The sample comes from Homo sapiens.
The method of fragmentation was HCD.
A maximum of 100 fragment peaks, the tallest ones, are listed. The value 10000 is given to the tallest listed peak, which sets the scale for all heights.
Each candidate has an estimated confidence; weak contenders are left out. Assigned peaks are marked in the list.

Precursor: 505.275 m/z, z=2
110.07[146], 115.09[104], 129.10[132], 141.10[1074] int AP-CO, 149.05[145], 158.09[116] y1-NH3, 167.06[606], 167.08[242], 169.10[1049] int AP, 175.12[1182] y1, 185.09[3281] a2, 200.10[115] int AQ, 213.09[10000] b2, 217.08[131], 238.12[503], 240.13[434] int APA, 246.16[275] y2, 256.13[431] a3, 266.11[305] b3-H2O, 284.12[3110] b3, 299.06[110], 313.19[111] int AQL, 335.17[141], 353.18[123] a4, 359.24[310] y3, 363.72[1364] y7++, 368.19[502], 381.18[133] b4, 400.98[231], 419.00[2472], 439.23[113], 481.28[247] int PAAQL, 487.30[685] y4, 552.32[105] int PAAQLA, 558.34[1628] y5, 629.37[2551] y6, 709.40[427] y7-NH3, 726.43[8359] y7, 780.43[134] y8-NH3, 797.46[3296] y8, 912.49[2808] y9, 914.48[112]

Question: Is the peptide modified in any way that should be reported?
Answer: Nope.

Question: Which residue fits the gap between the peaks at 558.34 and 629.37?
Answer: The gap equals 71.03 and corresponds to alanine (A), which has a residue mass of 71.04.

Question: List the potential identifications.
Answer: PDAPAAQLAR (firm, 99%)

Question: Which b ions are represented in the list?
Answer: b2, b3 and b4.

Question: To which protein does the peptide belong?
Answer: ProSAAS (PCSK1N, Q9UHG2), residues 129 to 138.